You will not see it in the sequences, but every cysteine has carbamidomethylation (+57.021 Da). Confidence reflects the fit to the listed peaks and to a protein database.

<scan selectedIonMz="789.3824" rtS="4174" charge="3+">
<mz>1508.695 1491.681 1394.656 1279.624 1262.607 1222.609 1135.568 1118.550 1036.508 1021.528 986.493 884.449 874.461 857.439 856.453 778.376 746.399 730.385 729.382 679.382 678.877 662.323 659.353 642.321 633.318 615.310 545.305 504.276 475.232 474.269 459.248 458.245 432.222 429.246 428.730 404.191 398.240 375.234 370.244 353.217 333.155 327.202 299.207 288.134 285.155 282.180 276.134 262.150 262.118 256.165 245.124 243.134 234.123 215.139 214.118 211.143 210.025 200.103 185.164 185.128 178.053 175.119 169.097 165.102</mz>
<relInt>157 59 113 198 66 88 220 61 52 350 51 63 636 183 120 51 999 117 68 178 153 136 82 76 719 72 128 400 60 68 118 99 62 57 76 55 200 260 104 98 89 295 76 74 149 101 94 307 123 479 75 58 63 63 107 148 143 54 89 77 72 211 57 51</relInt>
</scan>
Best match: AALAAFNAQNN(deam)GSNFQLEEISR
ID confidence: highly likely, 95%
Lower-ranked matches: -
Chemical formula: C101H156N30O36
Explained intensity: 77%
Bond coverage: 19 of 21
Source protein: Alpha-2-HS-glycoprotein (AHSG, P02765)
Location: 166-187
Taxon: Homo sapiens
Observed mass: 2365.125 Da
Peaks accounted for: 175.12 is y1, 185.13 is AL internal, 200.10 is AQ internal, 215.14 is LE-CO internal, 234.12 is FN-CO internal, 243.13 is LE internal, 245.12 is y2-NH3, 256.17 is b3, 262.12 is FN internal, 262.15 is y2, 276.13 is FQ internal, 299.21 is a4, 327.20 is b4, 333.16 is AFN internal, 370.24 is a5, 375.23 is y3, 398.24 is b5, 404.19 is AAFN internal, 428.73 is y7-H2O^2, 504.28 is y4, 545.31 is b6, 615.31 is y5-H2O, 633.32 is y5, 642.32 is b7-NH3, 659.35 is b7, 729.38 is y6-NH3, 730.39 is b8, 746.40 is y6, 856.45 is y7-H2O, 857.44 is y7-NH3, 874.46 is y7, 1021.53 is y8, 1118.55 is y9-NH3, 1135.57 is y9, 1222.61 is y10, 1262.61 is y11-NH3, 1279.62 is y11, 1394.66 is y12, 1508.70 is y13

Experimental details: The sample comes from Homo sapiens. The sample: material: lung tissue; clinical group: adjacent non-malignant lung tissue; method: nanoLC-MS/MS, Q Exactive Plus, data-dependent, label-free. enzyme=trypsin. Spectra were acquired by HCD fragmentation.